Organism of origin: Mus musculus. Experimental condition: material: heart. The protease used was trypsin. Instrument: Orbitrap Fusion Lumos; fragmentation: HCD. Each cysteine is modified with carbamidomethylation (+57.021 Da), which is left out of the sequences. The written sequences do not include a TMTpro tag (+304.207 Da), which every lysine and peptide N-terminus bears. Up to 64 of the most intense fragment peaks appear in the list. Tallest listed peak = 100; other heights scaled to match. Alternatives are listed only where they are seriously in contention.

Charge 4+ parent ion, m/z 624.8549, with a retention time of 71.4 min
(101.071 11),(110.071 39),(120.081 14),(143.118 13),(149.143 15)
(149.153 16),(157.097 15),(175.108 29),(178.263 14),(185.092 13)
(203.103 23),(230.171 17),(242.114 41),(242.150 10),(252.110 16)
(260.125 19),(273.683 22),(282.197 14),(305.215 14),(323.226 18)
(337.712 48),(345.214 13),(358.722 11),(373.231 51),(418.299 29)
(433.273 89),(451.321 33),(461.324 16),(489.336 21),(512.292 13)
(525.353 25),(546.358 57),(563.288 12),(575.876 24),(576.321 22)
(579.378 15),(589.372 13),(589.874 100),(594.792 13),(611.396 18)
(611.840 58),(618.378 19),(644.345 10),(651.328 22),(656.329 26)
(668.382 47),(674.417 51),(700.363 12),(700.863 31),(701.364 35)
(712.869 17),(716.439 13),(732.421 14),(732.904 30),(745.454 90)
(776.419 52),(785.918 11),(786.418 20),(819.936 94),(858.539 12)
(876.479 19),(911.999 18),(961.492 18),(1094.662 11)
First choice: QLQALSSELAQARDETK
Certainty: high
Elemental formula: C94[13C]14H184N26[15N]4O36 | Mass error: +2.6 ppm | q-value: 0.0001 | Measured neutral mass: 2495.390 Da | Residues the ladder does not order: A12-T16
Annotated peaks:
(101.071 11) (imm(Q)),(110.071 39) (unknown),(120.081 14) (unknown),(143.118 13) (unknown),(149.143 15) (unknown)
(149.153 16) (unknown),(157.097 15) (unknown),(175.108 29) (unknown),(178.263 14) (unknown),(185.092 13) (unknown)
(203.103 23) (unknown),(230.171 17) (unknown),(242.114 41) (unknown),(242.150 10) (unknown),(252.110 16) (unknown)
(260.125 19) (unknown),(273.683 22) (unknown),(282.197 14) (unknown),(305.215 14) (tag ion),(323.226 18) (unknown)
(337.712 48) (unknown),(345.214 13) (unknown),(358.722 11) (unknown),(373.231 51) (unknown),(418.299 29) (unknown)
(433.273 89) (b1),(451.321 33) (y1),(461.324 16) (unknown),(489.336 21) (unknown),(512.292 13) (y6++)
(525.353 25) (unknown),(546.358 57) (b2),(563.288 12) (unknown),(575.876 24) (unknown),(576.321 22) (y7++)
(579.378 15) (unknown),(589.372 13) (unknown),(589.874 100) (unknown),(594.792 13) (unknown),(611.396 18) (unknown)
(611.840 58) (y8++),(618.378 19) (unknown),(644.345 10) (unknown),(651.328 22) (unknown),(656.329 26) (unknown)
(668.382 47) (y9++),(674.417 51) (b3),(700.363 12) (unknown),(700.863 31) (unknown),(701.364 35) (unknown)
(712.869 17) (unknown),(716.439 13) (unknown),(732.421 14) (unknown),(732.904 30) (y10++),(745.454 90) (b4)
(776.419 52) (y11++),(785.918 11) (unknown),(786.418 20) (unknown),(819.936 94) (y12++),(858.539 12) (b5)
(876.479 19) (y13++),(911.999 18) (y14++),(961.492 18) (unknown),(1094.662 11) (unknown)